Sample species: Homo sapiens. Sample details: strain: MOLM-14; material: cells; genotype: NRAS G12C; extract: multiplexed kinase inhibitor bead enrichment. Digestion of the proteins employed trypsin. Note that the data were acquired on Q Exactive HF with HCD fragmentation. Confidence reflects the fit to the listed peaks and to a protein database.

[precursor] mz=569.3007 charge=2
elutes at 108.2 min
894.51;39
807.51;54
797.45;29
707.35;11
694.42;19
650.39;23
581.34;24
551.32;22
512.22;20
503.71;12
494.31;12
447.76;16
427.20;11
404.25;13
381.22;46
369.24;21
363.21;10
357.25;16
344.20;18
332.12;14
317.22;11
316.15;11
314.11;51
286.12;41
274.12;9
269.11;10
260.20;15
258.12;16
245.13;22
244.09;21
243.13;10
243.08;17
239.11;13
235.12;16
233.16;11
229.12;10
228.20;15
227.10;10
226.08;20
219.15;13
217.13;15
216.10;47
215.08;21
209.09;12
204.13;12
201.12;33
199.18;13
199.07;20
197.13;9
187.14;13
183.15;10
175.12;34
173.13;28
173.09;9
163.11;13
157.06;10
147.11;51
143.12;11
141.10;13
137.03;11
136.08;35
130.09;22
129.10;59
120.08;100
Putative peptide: NEPFVFSLGK
How sure: 0.99
Mods: none; Explained intensity: 37%; Bond coverage: 8 of 9; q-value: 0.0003; Source protein: Peptidyl-prolyl cis-trans isomerase FKBP5 (FKBP5, Q13451); Protein positions: 74-83; Precursor neutral mass: 1136.587 Da; Residues whose order the peaks leave open: N1-E2
Assigned peaks:
147.11 y1 +K
204.13 y2 +G
317.22 y3 +L
404.25 y4 +S
551.32 y5 +F
650.39 y6 +V
797.45 y7 +F
894.51 y8 +P
447.76 y8++
244.09 b2 +NE
129.10 y1-H2O
130.09 y1-NH3
226.08 b2-H2O
216.10 a2
344.20 int(PFV)
120.08 imm F